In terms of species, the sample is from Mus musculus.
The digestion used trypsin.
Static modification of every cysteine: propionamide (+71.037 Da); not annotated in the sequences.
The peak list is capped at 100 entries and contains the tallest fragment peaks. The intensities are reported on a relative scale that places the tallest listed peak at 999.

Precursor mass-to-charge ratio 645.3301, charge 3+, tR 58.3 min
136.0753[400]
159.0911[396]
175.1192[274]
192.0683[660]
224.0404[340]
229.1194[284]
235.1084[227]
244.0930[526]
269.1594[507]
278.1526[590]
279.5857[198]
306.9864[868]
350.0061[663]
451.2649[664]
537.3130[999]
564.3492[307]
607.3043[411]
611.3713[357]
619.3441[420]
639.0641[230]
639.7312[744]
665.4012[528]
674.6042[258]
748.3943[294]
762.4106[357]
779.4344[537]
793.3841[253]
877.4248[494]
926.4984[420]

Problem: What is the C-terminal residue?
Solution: Arginine, written R.

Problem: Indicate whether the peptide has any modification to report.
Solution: No.

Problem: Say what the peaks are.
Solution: y_3 (451.2649), y_6 (779.4344), y_5 (665.4012), y_7 (926.4984), b_5 (607.3043), imm. Y (136.0753), imm. W (159.0911), y_6-NH3 (762.4106), y_4 (564.3492), y_1 (175.1192), b_6 (793.3841)

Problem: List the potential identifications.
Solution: KLSYDWSQFNTLYLR (confident, 99%)

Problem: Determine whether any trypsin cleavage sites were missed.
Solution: Count: 1. Location: after K1.

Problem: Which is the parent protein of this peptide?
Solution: Complex I intermediate-associated protein 30, mitochondrial (Ndufaf1, Q9CWX2), residues 198 to 212.

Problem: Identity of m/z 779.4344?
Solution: The peak at m/z 779.4344 comes from y_6, that is, the last 6 residues (NTLYLR), charge 1+.

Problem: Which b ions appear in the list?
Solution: b5 and b6.